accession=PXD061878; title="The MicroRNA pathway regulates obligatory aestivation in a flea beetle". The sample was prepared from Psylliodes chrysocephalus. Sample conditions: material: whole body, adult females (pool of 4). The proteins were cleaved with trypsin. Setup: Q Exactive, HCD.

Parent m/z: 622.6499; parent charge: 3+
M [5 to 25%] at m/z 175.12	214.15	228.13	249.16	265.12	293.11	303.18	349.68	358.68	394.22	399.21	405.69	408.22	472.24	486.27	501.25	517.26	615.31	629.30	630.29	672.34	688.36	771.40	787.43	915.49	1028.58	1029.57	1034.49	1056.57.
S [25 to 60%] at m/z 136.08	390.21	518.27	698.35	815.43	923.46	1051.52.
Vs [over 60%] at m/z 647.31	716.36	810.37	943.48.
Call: TRLDETVQLYEQSQR
How sure: very strong, 99%
Lower-ranked matches: none in contention
Mods: none
Calculated monoisotopic mass: 1864.9279 Da
Precursor mass error: -0.0 ppm
Explained intensity: 95%
Bond coverage: 11 of 14
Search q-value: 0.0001
Protein's organism: Psylliodes chrysocephalus
Order not fixed by the main ion series: T1-D4
Fragment annotation: 175.12 is y1; 303.18 is y2; 390.21 is y3; 518.27 is y4; 647.31 is y5; 810.37 is y6; 405.69 is y6++; 923.46 is y7; 1051.52 is y8; 486.27 is b4; 615.31 is b5; 716.36 is b6; 358.68 is b6++; 815.43 is b7; 408.22 is b7++; 943.48 is b8; 472.24 is b8++; 1056.57 is b9; 501.25 is y4-NH3; 629.30 is y5-H2O; 630.29 is y5-NH3; 1034.49 is y8-NH3; 517.26 is y8-H2O++; 698.35 is b6-H2O; 349.68 is b6-H2O++; 399.21 is b7-H2O++; 688.36 is a6; 787.43 is a7; 915.49 is a8; 1028.58 is a9; 228.13 is internal VQ; 265.12 is internal YE-CO; 293.11 is internal YE; 136.08 is imm Y